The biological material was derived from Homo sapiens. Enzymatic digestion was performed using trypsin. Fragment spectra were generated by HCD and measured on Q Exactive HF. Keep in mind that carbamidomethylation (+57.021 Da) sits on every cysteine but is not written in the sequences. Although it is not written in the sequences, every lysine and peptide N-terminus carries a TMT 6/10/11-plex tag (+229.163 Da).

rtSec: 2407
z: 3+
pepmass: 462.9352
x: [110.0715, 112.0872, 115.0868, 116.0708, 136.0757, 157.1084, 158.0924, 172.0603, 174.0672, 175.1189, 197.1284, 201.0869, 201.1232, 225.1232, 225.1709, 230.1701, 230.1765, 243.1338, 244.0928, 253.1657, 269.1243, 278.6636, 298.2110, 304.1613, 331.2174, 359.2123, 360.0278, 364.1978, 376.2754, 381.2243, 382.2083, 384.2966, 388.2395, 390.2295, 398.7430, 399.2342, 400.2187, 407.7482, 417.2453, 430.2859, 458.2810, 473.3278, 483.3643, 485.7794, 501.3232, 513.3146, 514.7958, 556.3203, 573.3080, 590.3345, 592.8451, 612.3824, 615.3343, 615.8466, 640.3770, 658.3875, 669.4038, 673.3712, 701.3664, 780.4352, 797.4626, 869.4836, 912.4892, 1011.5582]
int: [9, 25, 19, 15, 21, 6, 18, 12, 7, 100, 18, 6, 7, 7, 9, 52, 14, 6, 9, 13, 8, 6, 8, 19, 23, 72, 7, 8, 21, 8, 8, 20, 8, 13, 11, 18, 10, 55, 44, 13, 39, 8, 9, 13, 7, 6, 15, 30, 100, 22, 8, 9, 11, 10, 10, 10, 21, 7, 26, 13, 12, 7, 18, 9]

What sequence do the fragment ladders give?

At charge 3+, a precursor m/z of 462.9352 gives a neutral mass of 1385.784 Da.

y ladder from the C-terminus, baseline water + proton = 19.018:
y1 175.1189: +156.1011 = R
y2 304.1613: +129.0424 = E
y3 417.2453: +113.0840 = L/I
The whole peptide (MH+) lies 969.55 above the last y ion, matching residues left unassigned

b ladder (N-terminus first), start = proton (1.007):
b1 359.2123: +358.2050 = E with the terminal +229.16
b2 458.2810: +99.0687 = V
b3 573.3080: +115.0270 = D
b4 701.3664: +128.0584 = Q

Across the two ladders, b 701.3664 to the complement of y 417.2453: 269.19 = maybe L/I + R; order not shown

That gives EVDQ(269.19 Da)LER; these steps do not settle the rest. Read L as L or I.

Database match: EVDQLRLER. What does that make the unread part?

269.19 = LR (calculated 269.185)
Whole peptide: calculated 1385.783 Da, measured 1385.784.

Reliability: confident, 99%
Identified fragments:
112.0872  imm(R-17)
157.1084  y1-18
158.0924  y1-17
175.1189  y1
225.1232  int(LE-18)
230.1701  whole tag
243.1338  int(LE)
244.0928  int(DQ)
278.6636  y4-17^2+
304.1613  y2
331.2174  a1
359.2123  b1
398.7430  y6-18^2+
399.2342  y3-18
400.2187  y3-17
407.7482  y6^2+
417.2453  y3
430.2859  a2
458.2810  b2
485.7794  b6^2+
514.7958  y8^2+
556.3203  y4-17
573.3080  b3
669.4038  y5-17
673.3712  a4
701.3664  b4
797.4626  y6-17
912.4892  y7-17
1011.5582  y8-17